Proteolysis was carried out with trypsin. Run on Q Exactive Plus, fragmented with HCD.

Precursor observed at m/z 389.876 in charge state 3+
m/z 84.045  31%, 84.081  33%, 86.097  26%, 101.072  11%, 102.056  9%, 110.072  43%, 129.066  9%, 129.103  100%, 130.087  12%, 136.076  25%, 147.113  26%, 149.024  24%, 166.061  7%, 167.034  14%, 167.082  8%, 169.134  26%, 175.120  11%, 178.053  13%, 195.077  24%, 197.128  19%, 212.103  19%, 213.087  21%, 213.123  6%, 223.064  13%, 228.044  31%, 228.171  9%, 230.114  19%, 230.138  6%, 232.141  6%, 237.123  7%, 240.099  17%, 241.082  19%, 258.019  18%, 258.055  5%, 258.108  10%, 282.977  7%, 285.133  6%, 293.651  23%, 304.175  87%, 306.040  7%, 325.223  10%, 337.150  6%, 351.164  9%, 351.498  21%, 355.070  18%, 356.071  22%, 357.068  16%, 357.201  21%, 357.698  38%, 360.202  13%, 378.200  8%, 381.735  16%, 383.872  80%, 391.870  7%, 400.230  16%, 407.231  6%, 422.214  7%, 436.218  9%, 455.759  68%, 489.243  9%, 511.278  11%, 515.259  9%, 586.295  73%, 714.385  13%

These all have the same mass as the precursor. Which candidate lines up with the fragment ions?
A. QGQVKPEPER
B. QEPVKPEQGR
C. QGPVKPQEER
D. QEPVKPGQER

B fits best. b and y ions with a match: 2 for A, 11 for B, 1 for C and 9 for D.

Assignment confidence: 99%
Peak annotations:
| m/z | ion |
|---|---|
| 84.05 | imm E-H2O |
| 84.08 | imm K-NH3 |
| 101.07 | a1 |
| 102.06 | imm E |
| 175.12 | y1 |
| 230.11 | a2 |
| 232.14 | y2 |
| 240.10 | b2-H2O |
| 241.08 | b2-NH3 |
| 258.11 | b2 |
| 293.65 | y5²⁺ |
| 304.18 | y8³⁺ |
| 325.22 | PVK internal |
| 337.15 | b3-H2O |
| 357.70 | y6²⁺ |
| 360.20 | y3 |
| 383.87 | precursor-H2O³⁺ |
| 407.23 | y7²⁺ |
| 436.22 | b4-H2O |
| 455.76 | y8²⁺ |
| 489.24 | y4 |
| 511.28 | y9-H2O²⁺ |
| 586.30 | y5 |
| 714.39 | y6 |